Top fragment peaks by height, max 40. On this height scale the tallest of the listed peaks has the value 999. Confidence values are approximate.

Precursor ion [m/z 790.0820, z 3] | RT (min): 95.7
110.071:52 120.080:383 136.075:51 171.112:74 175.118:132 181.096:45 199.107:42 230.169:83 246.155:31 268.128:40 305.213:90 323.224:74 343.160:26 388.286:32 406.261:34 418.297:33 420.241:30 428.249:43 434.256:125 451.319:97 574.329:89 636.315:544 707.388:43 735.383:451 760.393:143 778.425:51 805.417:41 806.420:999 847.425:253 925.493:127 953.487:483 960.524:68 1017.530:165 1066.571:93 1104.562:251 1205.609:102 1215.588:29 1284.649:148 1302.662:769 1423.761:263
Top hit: (+304.21)-ESDVAFIPTSGLSGENLTAR, near certain
Chemical formula: C96[13C]7H167N25[15N]2O36
Precursor mass error: -0.0 ppm
Order not fixed by the main ion series: S2-D3, G11-L12, G14-E15, N16-T18
Assigned peaks: 120.08: imm. F | 171.11: VA internal | 175.12: y1 | 181.10: PT-H2O internal | 199.11: PT internal | 246.16: y2 | 305.21: intact tag | 343.16: PTSG internal | 406.26: a1 | 434.26: b1 | 574.33: y5 | 636.32: b3 | 707.39: a4 | 735.38: b4 | 760.39: y7 | 778.43: a5 | 806.42: b5 | 847.43: y8 | 925.49: a6 | 953.49: b6 | 1017.53: y10 | 1066.57: b7 | 1104.56: y11 | 1205.61: y12 | 1284.65: y13-H2O | 1302.66: y13

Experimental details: Source species: Mus musculus. Experimental condition: material: chondrocytes; extract: total protein (unenriched); fraction: 09. The sample was digested using trypsin. MS used: Orbitrap Fusion Lumos.